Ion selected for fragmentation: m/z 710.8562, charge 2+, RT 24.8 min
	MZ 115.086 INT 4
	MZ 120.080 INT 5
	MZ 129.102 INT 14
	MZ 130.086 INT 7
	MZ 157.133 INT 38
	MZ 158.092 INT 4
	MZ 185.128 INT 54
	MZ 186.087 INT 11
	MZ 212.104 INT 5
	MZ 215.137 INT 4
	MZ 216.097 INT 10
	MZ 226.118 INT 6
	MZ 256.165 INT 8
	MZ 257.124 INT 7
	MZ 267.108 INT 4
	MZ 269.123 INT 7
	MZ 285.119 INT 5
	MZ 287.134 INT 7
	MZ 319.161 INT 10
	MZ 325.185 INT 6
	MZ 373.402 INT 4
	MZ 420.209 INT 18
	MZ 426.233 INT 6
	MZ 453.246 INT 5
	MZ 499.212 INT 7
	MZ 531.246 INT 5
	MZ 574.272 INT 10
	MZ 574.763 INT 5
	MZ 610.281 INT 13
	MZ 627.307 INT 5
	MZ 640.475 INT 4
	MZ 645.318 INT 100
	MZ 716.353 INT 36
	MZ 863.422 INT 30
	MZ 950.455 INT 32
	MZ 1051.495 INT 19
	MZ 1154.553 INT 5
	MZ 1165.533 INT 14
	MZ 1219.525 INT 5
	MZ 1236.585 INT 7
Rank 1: LAANTSFAPQTGDK [very high, 99%]
PTMs: none
Calculated mass: 1419.6994 Da
Error: -1.1 ppm
Matched intensity: 90%
Bond coverage: 9 of 13
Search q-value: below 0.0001
Neutral mass: 1419.698 Da
Order not fixed by the main ion series: L1-A2, P9-Q10, G12-K14
Marked peaks:
319.161  y3 +GDK
420.209  y4 +T
645.318  y6 +PQ
716.353  y7 +A
863.422  y8 +F
950.455  y9 +S
1051.495  y10 +T
1165.533  y11 +N
1236.585  y12 +A
185.128  b2 +LA
256.165  b3 +A
129.102  y1-H2O
130.086  y1-NH3
531.246  y5-NH3
627.307  y6-H2O
574.272  y11-H2O^2
574.763  y11-NH3^2
610.281  y12-NH3^2
453.246  b5-H2O
157.133  a2
158.092  internal AN-CO
186.087  internal AN
216.097  internal NT
226.118  internal PQ
257.124  internal AAN
269.123  internal ANT-H2O
287.134  internal ANT
499.212  internal PQTGD
120.080  imm(F)

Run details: In terms of species, the sample is from Diaphorina citri. The digestion used trypsin. Acquisition instrument: Q Exactive.